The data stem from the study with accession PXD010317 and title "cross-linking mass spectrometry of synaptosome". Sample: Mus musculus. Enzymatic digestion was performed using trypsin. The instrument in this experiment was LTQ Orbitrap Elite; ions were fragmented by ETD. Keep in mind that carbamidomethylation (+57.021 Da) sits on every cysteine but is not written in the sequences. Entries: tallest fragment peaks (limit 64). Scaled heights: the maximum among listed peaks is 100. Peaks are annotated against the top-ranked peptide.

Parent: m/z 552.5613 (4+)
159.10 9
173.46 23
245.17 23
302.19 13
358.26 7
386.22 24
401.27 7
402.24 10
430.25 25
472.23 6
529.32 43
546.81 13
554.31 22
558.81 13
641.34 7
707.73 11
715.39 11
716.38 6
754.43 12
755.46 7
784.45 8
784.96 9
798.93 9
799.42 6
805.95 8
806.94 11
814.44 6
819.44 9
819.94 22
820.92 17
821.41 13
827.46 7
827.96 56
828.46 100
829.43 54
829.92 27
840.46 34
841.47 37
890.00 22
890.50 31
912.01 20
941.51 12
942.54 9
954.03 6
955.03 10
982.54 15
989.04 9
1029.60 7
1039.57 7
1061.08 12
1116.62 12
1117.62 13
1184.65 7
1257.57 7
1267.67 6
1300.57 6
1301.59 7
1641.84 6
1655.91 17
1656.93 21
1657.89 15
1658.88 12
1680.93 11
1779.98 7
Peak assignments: 402.24 -> y4 | 386.22 -> z4 | 554.31 -> z6 +AP | 641.34 -> z7 +S | 754.43 -> z8 +L | 546.81 -> z11^2 +QPI | 840.46 -> z17^2 | 890.00 -> z18^2 +V | 954.03 -> z19^2 +Q | 982.54 -> z20^2 +G | 245.17 -> c2 +AR | 302.19 -> c3 +G | 430.25 -> c4 +Q | 529.32 -> c5 +V | 942.54 -> c9 | 1029.60 -> c10 +S | 1116.62 -> c11 +S | 558.81 -> c11^2 | 784.45 -> c15^2 | 827.96 -> c16^2 +S | 912.01 -> c18^2 +AP | 989.04 -> c20^2 +GP | 1039.57 -> c21^2 +T | 1680.93 -> z17+H | 1779.98 -> z18+H | 784.96 -> c15^2+i | 828.46 -> c16^2+i | 890.50 -> z18^2+i | 1117.62 -> c11+i
Possible peptides:
- ARGQVKPSTSSQPILSAPGPTK (99%)
Elemental formula: C95H163N29O31
Theoretical neutral mass: 2206.2070 Da
Backbone bonds with an ion: 13 of 21
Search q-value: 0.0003
Protein's organism: Mus musculus